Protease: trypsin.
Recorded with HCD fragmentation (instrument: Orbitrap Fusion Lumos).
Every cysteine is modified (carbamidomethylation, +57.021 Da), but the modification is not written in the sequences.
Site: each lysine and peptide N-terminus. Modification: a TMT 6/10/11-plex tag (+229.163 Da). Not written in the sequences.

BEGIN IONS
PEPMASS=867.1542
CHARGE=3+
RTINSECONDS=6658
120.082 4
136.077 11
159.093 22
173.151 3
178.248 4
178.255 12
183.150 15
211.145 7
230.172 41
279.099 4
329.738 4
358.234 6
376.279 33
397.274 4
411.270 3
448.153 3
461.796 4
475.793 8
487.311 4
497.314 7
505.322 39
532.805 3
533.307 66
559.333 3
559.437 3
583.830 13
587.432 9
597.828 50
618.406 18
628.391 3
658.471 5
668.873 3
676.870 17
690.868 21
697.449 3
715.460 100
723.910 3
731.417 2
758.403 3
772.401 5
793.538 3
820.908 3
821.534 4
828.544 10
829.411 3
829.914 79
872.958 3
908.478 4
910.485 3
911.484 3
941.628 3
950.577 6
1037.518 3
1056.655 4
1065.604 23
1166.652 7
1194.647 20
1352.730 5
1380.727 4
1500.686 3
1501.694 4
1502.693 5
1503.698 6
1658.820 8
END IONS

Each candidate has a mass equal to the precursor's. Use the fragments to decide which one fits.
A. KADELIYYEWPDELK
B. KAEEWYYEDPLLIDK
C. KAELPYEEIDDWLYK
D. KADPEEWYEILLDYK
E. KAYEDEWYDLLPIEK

Candidate E: KAYEDEWYDLLPIEK.

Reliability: 99%
Peak annotations:
- y1, 376.279
- y2, 505.322
- y3, 618.406
- y4, 715.460
- y4^2, 358.234
- y5, 828.544
- y6, 941.628
- y7, 1056.655
- b1, 587.432
- b2, 658.471
- b2^2, 329.738
- b3, 821.534
- b3^2, 411.270
- b4, 950.577
- b4^2, 475.793
- b5, 1065.604
- b5^2, 533.307
- b6, 1194.647
- b6^2, 597.828
- b7, 1380.727
- b7^2, 690.868
- b8^2, 772.401
- b9, 1658.820
- b9^2, 829.914
- y2-18, 487.311
- y4-18, 697.449
- b9-18^2, 820.908
- a1, 559.437
- a3, 793.538
- a6, 1166.652
- a7, 1352.730
- internal LP-28, 183.150
- internal LP, 211.145
- internal YD, 279.099
- Y immonium, 136.077
- W immonium, 159.093
- intact tag, 230.172